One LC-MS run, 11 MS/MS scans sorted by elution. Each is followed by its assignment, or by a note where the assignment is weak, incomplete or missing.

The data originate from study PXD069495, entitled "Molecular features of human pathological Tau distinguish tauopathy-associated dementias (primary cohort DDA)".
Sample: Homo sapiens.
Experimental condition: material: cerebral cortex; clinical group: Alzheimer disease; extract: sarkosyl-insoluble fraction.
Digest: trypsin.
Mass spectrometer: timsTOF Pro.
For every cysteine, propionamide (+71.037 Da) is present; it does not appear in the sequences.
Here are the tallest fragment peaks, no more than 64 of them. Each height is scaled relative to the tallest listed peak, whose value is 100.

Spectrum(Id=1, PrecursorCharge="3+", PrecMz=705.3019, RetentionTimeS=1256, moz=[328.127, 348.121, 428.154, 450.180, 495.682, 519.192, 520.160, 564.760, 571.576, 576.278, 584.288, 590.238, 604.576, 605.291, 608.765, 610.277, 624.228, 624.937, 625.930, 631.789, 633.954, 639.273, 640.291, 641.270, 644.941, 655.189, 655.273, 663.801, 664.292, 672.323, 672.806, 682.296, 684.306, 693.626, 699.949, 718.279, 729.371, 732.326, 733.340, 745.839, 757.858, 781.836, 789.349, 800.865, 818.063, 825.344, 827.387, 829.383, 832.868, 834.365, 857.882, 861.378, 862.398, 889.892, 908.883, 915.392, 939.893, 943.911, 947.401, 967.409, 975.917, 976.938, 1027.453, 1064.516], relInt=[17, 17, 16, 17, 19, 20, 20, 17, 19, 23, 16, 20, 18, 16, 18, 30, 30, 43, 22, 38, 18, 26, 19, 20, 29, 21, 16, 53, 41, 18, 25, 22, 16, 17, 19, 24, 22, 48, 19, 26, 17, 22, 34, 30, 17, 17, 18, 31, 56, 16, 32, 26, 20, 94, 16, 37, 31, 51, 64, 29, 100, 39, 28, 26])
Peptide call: YGDGGSSFQSTTGHCVHM[+15.9949]R (confidence 99%)
Theoretical neutral mass: 2112.8742 Da | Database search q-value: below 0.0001
Peak annotations:
mz,ion
519.19,b6-H2O
564.76,y9^2
624.23,b7
732.33,y5
745.84,y12^2
789.35,y13^2
800.87,y14-CH4SO^2
829.38,y15-CH4SO^2
832.87,y14^2
861.38,y15^2
889.89,y16^2
943.91,y18-CH4SO^2
947.40,y17^2
967.41,y18-NH3^2
975.92,y18^2
1027.45,y8

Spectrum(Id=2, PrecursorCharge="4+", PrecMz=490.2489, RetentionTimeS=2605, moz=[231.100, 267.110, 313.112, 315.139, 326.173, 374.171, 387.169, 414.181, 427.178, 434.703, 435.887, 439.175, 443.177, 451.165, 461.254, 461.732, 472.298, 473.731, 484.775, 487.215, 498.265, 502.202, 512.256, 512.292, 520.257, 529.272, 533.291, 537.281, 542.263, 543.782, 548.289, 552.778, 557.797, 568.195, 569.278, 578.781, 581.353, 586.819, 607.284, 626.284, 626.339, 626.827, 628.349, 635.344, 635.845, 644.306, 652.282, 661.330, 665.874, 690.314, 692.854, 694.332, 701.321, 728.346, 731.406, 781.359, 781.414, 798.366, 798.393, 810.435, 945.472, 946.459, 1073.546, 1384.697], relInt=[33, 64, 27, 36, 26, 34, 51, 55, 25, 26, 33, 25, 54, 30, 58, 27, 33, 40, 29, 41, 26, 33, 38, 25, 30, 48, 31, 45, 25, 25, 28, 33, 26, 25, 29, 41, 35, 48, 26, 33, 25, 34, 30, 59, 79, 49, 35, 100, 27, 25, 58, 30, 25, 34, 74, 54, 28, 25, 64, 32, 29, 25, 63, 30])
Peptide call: ITETEDPVKFHEAWQK (confidence 99%)
Theoretical neutral mass: 1956.9581 Da | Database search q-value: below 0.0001
Peak annotations:
mz,ion
326.17,b3-H2O
387.17,internal-EAW
414.18,internal-FHE
443.18,internal-TEDP
461.25,y3
498.27,b9-H2O^2
537.28,y8^2
586.82,y9^2
626.34,y10-H2O^2
626.83,y10-NH3^2
635.34,y10^2
635.85,y10^2 13C
644.31,y5-NH3
661.33,y5
692.85,y11^2
781.36,y6-NH3
798.39,y6
945.47,y7
1073.55,y8
1384.70,y11

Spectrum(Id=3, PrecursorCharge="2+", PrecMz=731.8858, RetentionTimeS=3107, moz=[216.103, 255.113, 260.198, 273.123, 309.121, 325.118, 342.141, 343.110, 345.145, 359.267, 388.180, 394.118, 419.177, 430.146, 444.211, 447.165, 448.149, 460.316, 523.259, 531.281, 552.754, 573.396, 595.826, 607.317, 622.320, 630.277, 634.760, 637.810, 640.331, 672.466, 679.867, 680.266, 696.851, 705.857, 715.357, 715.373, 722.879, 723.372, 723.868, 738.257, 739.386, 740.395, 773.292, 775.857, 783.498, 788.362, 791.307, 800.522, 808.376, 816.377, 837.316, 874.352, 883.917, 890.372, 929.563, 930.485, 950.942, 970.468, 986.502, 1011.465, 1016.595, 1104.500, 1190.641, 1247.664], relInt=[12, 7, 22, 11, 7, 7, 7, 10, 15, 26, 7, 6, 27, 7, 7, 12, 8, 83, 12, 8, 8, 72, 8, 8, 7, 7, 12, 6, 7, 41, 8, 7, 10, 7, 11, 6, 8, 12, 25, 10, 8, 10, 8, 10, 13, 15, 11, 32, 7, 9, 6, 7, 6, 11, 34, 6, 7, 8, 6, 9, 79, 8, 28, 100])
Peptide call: SQGCSEQVLTVLK (confidence 99%)
Theoretical neutral mass: 1461.7497 Da | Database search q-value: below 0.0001
Peak annotations:
mz,ion
255.11,b3-H2O
260.20,y2
273.12,b3
359.27,y3
430.15,b4-NH3
444.21,internal-SEQV
447.17,b4
448.15,internal-GCSE
460.32,y4
573.40,y5
595.83,y10^2
672.47,y6
722.88,prec-H2O^2
723.37,prec-NH3^2
773.29,b7-H2O
783.50,y7-NH3
791.31,b7
800.52,y7
890.37,b8
929.56,y8
1016.60,y9
1104.50,b10
1190.64,y10
1247.66,y11

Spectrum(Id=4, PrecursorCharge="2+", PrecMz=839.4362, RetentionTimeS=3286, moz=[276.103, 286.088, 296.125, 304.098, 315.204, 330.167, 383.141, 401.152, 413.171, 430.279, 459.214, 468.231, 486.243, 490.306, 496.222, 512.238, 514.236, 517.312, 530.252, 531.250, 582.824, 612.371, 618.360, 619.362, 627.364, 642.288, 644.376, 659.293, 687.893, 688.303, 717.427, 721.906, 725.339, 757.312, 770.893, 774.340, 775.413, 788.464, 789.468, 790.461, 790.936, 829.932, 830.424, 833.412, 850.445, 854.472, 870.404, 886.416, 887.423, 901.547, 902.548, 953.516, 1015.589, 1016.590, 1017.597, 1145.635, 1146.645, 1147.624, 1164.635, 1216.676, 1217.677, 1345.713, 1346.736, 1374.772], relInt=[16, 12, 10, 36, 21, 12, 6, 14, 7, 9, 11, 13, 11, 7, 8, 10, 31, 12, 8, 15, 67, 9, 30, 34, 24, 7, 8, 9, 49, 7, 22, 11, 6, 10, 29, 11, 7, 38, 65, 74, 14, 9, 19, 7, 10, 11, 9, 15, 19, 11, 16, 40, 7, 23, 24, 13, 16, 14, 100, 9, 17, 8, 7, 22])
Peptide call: ECPIPNVQNSPIPAK (confidence 99%)
Theoretical neutral mass: 1676.8556 Da | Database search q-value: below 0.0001
Peak annotations:
mz,ion
276.10,a2
286.09,b2-H2O
304.10,b2
315.20,y3
383.14,b3-H2O
401.15,b3
486.24,a4
496.22,b4-H2O
514.24,b4
582.82,y11^2
612.37,y6
687.89,y13^2
725.34,b6
830.42,prec-H2O^2
854.47,y8
1146.65,y11-H2O
1147.62,y11-NH3
1164.64,y11
1374.77,y13

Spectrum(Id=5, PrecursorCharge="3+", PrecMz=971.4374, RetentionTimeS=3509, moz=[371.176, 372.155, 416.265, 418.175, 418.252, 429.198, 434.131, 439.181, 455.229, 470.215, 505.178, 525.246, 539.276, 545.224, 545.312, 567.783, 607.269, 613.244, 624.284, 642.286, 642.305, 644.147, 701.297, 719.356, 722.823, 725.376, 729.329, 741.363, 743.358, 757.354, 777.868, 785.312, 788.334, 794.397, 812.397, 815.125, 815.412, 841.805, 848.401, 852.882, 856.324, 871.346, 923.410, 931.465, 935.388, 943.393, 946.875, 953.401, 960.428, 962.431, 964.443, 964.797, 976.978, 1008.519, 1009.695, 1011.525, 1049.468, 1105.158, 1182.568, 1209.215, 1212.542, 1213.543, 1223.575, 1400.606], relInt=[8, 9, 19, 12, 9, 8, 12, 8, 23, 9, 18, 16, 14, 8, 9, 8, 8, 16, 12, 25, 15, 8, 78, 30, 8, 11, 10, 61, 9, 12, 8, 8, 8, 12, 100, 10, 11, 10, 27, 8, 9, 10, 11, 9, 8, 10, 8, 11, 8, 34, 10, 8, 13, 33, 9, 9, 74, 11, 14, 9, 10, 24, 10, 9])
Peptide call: SPCPSVVAPVCGSDASTYSNECELQR (confidence 99%)
Theoretical neutral mass: 2911.2786 Da | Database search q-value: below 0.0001
Peak annotations:
mz,ion
371.18,internal-PVC
416.27,y3
418.18,internal-VCGS
439.18,internal-STYS
525.25,y8^2
545.31,y4
624.28,b6-H2O
642.29,b6
719.36,y5
741.36,b7
794.40,b8-H2O
812.40,b8
848.40,y6
962.43,y7
1008.52,b10
1049.47,y8
1182.57,b11
1212.54,y9
1400.61,y11

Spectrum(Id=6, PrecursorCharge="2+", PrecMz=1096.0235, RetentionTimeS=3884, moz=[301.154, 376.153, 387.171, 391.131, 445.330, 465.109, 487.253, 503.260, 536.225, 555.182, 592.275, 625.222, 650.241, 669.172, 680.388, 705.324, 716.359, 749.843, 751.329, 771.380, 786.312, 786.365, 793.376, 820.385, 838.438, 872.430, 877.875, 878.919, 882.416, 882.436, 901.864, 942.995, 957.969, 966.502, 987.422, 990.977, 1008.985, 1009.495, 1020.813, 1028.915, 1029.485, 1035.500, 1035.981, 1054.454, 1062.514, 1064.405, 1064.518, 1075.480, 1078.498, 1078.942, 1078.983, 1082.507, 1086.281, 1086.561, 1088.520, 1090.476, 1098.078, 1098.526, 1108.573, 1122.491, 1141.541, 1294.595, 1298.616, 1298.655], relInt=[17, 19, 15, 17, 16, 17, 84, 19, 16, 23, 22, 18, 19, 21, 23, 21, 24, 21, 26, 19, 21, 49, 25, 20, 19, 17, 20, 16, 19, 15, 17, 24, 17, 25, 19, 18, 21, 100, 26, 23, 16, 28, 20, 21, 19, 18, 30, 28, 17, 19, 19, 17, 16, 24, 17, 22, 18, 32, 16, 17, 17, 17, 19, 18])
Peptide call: SSPGTQDLLGIQTGMM[+15.9949]APENK (confidence 75%) / SSPGTQDLLGIQTGM[+15.9949]MAPENK (confidence 10%)
The fragments leave the site open.
Peak annotations under the best match:
mz,ion
487.25,y4
705.32,y6
786.37,b8
872.43,y16-H2O^2
882.42,b9-NH3
1008.99,y19^2
1122.49,y10
1298.66,b13

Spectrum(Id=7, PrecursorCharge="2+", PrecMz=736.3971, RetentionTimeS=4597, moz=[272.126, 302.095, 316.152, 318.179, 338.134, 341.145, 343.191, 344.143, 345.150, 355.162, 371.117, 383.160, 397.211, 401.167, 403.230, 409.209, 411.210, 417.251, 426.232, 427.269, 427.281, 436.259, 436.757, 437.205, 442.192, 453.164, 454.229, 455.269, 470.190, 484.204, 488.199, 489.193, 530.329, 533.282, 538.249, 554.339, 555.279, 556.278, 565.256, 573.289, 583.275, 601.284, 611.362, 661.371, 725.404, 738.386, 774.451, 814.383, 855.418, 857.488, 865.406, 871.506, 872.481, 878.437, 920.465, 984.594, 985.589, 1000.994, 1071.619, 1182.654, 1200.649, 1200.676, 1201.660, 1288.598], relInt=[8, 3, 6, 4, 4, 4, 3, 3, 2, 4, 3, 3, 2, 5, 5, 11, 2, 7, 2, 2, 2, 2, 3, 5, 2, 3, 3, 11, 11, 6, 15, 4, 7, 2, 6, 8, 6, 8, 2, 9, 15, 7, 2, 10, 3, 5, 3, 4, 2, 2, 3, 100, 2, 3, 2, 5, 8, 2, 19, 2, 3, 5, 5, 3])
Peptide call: GDVESIPIMLVGNK (confidence 99%)
Theoretical neutral mass: 1470.7752 Da | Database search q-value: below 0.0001
Peak annotations:
mz,ion
272.13,b3
316.15,internal-VES
318.18,y3
383.16,b4-H2O
401.17,b4
417.25,y4
436.26,y8^2
455.27,internal-IPIM
470.19,b5-H2O
488.20,b5
530.33,y5
554.34,internal-PIMLV
573.29,a6
583.28,b6-H2O
601.28,b6
611.36,internal-PIMLVG
661.37,y6
774.45,y7
871.51,y8
984.59,y9
1071.62,y10
1182.65,y11-H2O
1200.68,y11

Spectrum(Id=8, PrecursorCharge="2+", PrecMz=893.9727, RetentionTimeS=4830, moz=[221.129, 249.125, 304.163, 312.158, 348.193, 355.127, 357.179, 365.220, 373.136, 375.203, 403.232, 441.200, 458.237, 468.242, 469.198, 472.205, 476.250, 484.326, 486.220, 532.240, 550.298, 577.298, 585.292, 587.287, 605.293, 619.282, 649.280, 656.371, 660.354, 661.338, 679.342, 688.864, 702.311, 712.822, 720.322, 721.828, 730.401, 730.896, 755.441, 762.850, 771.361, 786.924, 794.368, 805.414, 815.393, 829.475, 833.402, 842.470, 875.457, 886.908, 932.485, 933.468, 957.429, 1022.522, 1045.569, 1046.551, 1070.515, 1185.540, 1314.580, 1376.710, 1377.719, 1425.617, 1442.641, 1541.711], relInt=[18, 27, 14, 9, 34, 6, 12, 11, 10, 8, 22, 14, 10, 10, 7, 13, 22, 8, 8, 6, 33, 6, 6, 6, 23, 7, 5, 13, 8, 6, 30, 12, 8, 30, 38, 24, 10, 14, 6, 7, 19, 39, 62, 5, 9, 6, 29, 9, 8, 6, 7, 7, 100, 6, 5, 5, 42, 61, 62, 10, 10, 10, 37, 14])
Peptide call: VDPVGPLSFSGGVSELAR (confidence 90%)
Theoretical neutral mass: 1785.9261 Da | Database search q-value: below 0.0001
Peak annotations:
mz,ion
312.16,b3
468.24,b5
656.37,y6-H2O
660.35,y13^2
688.86,y14^2
786.92,y16^2
875.46,y9
1022.52,y10
1376.71,y14
1377.72,y14 13C

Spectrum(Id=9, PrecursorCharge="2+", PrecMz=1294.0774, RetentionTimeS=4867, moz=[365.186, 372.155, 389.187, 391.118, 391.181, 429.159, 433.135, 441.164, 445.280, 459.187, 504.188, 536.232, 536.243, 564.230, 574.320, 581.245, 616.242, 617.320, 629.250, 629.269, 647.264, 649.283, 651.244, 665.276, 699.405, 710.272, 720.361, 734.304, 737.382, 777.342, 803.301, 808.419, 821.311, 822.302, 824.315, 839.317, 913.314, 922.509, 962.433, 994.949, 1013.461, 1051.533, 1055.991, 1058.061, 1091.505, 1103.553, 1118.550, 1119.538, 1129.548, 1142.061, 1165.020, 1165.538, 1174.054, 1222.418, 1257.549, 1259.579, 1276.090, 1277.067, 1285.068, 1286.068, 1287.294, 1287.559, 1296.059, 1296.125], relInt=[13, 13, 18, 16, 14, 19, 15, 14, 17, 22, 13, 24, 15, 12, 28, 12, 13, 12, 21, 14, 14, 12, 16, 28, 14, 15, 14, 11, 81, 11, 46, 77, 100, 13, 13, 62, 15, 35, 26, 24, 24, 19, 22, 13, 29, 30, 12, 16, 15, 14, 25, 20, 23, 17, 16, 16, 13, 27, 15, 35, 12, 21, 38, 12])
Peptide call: EEFASTCPDDEEIELAYEQVAK (confidence 90%)
Theoretical neutral mass: 2586.1319 Da | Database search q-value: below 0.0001
Peak annotations:
mz,ion
445.28,y4
459.19,b4-H2O
536.23,a5
564.23,b5
574.32,y5
647.26,b6-H2O
665.28,b6
720.36,y6-NH3
737.38,y6
808.42,y7
821.31,b7-H2O
839.32,b7
1055.99,y18^2
1091.51,y19^2
1165.02,y20^2
1285.07,prec-H2O^2

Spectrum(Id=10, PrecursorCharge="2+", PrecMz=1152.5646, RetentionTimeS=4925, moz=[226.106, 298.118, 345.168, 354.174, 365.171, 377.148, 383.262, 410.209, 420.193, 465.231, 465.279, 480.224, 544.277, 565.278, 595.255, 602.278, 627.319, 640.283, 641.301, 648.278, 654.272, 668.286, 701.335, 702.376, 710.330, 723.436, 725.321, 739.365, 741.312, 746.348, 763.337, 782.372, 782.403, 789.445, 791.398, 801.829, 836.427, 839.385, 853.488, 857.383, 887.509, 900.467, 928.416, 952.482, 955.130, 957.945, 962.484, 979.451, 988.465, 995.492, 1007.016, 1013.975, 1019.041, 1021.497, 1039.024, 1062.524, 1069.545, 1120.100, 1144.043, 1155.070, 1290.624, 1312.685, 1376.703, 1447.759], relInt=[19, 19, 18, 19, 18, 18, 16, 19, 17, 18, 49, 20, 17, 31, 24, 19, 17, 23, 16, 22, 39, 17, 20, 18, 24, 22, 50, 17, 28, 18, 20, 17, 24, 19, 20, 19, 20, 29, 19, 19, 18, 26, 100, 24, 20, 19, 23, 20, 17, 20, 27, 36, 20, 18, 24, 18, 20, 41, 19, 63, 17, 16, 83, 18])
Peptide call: YVTTCAFAPNTLLLATGSM[+15.9949]DK (confidence 90%)
Theoretical neutral mass: 2303.1178 Da | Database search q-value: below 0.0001
Peak annotations:
mz,ion
377.15,internal-TTC
465.23,b4
654.27,y6
725.32,y7
839.39,b7-H2O
857.38,b7
928.42,b8
1021.50,y19^2
1062.52,y20-NH3^2
1144.04,prec-NH3^2
1376.70,y13
1447.76,y14

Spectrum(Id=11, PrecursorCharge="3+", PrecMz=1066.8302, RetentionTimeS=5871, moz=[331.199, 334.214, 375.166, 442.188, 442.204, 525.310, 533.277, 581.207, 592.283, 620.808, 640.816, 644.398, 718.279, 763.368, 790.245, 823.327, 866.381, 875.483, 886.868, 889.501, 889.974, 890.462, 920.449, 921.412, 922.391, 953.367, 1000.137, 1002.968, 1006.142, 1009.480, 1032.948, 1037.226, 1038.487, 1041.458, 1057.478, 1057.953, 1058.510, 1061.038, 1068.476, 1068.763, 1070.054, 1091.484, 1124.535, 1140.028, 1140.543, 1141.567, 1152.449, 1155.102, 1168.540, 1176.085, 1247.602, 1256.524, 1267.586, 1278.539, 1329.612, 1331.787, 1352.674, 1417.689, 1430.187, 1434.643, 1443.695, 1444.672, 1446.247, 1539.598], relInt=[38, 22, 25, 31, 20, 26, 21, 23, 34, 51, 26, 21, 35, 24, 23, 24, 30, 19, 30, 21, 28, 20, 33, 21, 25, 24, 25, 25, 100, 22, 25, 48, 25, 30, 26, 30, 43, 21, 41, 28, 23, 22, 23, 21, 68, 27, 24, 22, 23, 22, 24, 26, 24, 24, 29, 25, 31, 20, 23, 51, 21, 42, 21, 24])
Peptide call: SPQETYDVYCYVDHLDGDVFHLTVPSK (confidence 90%)
Theoretical neutral mass: 3197.4652 Da | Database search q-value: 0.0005
Peak annotations:
mz,ion
331.20,y3
442.19,b4
644.40,y6
889.97,y16^2
1058.51,y18^2
1140.03,y19^2
1434.64,b24^2
1443.70,y24^2